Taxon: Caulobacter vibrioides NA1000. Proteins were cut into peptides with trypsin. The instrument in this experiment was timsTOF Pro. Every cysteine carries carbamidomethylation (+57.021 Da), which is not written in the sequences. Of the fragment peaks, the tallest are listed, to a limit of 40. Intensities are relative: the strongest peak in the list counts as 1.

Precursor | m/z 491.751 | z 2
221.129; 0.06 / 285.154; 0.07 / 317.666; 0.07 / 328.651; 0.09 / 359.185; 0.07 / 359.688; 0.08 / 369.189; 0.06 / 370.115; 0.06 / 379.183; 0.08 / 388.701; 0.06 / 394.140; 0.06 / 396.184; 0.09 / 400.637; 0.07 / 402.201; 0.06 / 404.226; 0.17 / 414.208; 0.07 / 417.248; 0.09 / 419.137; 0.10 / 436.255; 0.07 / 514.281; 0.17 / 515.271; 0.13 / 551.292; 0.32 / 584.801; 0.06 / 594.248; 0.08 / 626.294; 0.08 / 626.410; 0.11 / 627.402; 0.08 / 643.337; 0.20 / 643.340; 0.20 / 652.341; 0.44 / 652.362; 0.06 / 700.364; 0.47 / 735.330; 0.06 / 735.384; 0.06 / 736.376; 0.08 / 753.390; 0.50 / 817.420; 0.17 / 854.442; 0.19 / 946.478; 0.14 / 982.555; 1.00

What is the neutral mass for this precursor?
By the relation M = (m/z − 1.00728) × 2, M is 981.487 Da.

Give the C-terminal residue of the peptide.
R, arginine.

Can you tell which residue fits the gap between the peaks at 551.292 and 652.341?
Gap of 101.049 observed, consistent with residue mass 101.048 for threonine (T).

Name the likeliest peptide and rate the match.
GATTTFTQR
Conf.: firm

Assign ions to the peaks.
y5-H2O(2+)	317.666
y3	404.226
y4	551.292
y5	652.341
y6-H2O	735.384
y6	753.390
y7	854.442

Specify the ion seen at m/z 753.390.
The signal at m/z 753.390 corresponds to y6, namely the last 6 residues (TTFTQR), charge 1+.